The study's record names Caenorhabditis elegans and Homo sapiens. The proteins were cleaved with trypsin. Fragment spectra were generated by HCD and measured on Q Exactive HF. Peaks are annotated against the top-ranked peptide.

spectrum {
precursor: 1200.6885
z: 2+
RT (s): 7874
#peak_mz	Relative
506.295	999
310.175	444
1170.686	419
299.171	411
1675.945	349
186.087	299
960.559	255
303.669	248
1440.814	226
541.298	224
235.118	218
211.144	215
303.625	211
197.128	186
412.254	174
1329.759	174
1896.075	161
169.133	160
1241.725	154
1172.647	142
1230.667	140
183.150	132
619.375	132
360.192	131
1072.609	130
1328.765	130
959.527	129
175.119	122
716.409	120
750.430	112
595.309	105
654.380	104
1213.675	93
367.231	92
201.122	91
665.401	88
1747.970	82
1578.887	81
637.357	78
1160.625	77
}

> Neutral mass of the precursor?
2399.362 Da, the result of (m/z minus 1.00728) times 2.

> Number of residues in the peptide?
A total of 22 residues.

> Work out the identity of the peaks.
| m/z | ion |
|---|---|
| 310.175 | y2 +YK |
| 506.295 | y4 +PV |
| 619.375 | y5 +L |
| 750.430 | y6 +M |
| 960.559 | y8 +PI |
| 1170.686 | y10 +PL |
| 1241.725 | y11 +A |
| 1328.765 | y12 +S |
| 1578.887 | y14 +HL |
| 1675.945 | y15 +P |
| 186.087 | b2 +AN |
| 299.171 | b3 +L |
| 412.254 | b4 +L |
| 541.298 | b5 +E |
| 654.380 | b6 +I |
| 959.527 | b9 +APH |
| 1072.609 | b10 +L |
| 1230.667 | b12 +SA |
| 1440.814 | b14 +PL |
| 637.357 | b6-NH3 |
| 1213.675 | b12-NH3 |
| 169.133 | internal-PV-CO |
| 183.150 | internal-PL-CO |
| 197.128 | internal-PV |
| 201.122 | internal-LS |
| 211.144 | internal-PL |
| 235.118 | internal-PH |
| 360.192 | internal-PVY |
| 665.401 | internal-PLPIML |
| 1329.759 | y12 13C |

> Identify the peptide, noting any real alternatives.
ANLLEIAPHLSAPLPIMLPVYK
Match probability: 0.99
Next best: none

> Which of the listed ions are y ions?
y2, y4, y5, y6, y8, y10, y11, y12, y14 and y15.

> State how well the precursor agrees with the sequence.
Compared with the calculated m/z (1200.6898), the error amounts to -1.1 ppm.

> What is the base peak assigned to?
m/z 506.295 is labelled y4, which refers to the last 4 residues (PVYK), charge 1+.